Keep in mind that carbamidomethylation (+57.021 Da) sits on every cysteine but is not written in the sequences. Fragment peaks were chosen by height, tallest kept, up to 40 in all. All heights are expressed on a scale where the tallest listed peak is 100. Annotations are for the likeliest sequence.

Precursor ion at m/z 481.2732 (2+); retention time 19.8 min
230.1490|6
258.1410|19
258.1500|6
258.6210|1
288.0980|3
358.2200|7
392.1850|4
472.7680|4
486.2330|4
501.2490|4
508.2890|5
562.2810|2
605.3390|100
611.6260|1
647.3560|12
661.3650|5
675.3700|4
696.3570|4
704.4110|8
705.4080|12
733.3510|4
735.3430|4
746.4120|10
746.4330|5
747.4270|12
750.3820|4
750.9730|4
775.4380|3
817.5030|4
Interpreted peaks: y4+ = 508.2890 | y5+ = 605.3390 | y6+ = 704.4110 | y7+ = 817.5030 | b3+ = 258.1410 | a3+ = 230.1490 | prec-NH3++ = 472.7680
Proposed peptide: SGIVPVAYR
Probability: 98%
Modifications: none | Chemical formula: C44H72N12O12 | Calculated mass: 960.5393 Da | Bonds covered: 4 of 8 | Neutral mass: 960.532 Da | Order not fixed by the main ion series: S1-G2, V6-R9

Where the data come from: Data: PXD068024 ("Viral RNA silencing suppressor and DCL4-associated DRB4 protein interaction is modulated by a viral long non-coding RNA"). The sample under study is from Nicotiana benthamiana. Conditions of this sample: material: leaf; treatment: TurboID-EYFP-p14 (bait); extract: streptavidin enrichment of biotinylated proteins; dose: 200 µM biotin; time: 40 h post-infiltration plus 6 h biotin; method: timsTOF Pro 2, DDA. Proteolytic enzyme: trypsin.